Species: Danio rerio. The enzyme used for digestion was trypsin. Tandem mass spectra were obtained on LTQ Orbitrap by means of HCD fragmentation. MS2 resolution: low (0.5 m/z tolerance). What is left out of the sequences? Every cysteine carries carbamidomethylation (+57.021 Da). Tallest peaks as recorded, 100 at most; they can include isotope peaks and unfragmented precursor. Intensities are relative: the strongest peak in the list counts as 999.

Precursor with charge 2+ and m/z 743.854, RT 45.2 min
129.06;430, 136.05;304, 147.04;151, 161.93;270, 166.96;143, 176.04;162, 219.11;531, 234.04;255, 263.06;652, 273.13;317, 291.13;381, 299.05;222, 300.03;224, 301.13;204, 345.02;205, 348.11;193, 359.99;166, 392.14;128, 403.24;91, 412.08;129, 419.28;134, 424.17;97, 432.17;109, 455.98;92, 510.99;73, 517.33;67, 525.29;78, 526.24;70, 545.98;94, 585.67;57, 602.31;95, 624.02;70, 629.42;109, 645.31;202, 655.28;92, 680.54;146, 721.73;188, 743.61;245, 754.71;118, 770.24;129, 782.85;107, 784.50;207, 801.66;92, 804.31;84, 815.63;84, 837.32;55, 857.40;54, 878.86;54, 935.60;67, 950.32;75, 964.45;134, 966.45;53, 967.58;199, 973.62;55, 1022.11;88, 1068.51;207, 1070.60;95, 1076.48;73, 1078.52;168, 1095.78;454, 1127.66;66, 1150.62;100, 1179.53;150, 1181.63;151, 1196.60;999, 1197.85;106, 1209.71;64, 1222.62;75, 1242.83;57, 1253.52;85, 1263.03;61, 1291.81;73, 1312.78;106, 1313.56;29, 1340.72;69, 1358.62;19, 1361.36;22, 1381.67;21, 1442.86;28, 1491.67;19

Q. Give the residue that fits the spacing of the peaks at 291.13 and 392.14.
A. The match is threonine (T): gap 101.01, residue mass 101.05.

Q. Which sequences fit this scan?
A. (+26.02)-TYTMYRPEGQSK
Certainty: probable, 90%

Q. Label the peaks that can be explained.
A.
129.06,y1-H2O
136.05,imm. Y
147.04,y1
234.04,y2
263.06,a2
273.13,b2-H2O
291.13,b2
392.14,b3
419.28,y4
645.31,y6
680.54,y11 2+
964.45,y8
1068.51,b8
1078.52,y9-NH3
1179.53,y10-NH3
1196.60,y10
1253.52,b10
1340.72,b11

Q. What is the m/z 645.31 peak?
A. m/z 645.31 is identified as y6, representing the last 6 residues (PEGQSK), charge 1+.

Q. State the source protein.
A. Milk fat globule EGF and factor V/VIII domain-containing b (mfge8b, A0A2R8QFX4), residues 251 to 262.